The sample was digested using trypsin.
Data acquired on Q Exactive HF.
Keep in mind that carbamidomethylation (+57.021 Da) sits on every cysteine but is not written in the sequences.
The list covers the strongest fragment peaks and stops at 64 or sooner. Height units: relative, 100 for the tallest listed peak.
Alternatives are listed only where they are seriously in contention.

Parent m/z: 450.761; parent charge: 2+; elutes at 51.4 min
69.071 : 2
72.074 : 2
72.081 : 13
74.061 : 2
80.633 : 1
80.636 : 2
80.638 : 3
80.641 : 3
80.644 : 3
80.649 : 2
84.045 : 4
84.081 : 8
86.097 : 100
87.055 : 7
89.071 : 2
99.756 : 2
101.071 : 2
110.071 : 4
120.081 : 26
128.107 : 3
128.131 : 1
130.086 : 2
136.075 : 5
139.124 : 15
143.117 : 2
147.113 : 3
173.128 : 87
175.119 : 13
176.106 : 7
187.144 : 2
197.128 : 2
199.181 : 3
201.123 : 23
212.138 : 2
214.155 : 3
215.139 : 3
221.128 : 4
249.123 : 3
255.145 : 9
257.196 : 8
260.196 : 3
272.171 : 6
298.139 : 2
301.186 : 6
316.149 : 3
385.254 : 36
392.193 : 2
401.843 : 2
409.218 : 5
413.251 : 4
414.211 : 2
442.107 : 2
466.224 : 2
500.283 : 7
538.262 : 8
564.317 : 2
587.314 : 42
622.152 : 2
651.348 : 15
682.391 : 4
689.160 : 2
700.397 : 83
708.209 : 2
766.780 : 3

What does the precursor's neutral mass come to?
Take the m/z, subtract 1.00728, multiply what remains by 2, and you get 899.507 Da.

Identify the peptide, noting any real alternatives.
SILSDLPR
Estimated probability: 0.99

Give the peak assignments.
  175.119 y1
  272.171 y2
  385.254 y3
  500.283 y4
  587.314 y5
  700.397 y6
  201.123 b2
  255.145 y2-NH3
  682.391 y6-H2O
  173.128 a2
  298.139 LSD-H2O internal
  316.149 LSD internal
  86.097 imm L/I

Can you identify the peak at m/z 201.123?
Ion: b2. m/z: 201.123. Corresponds to the first 2 residues (SI), charge 1+.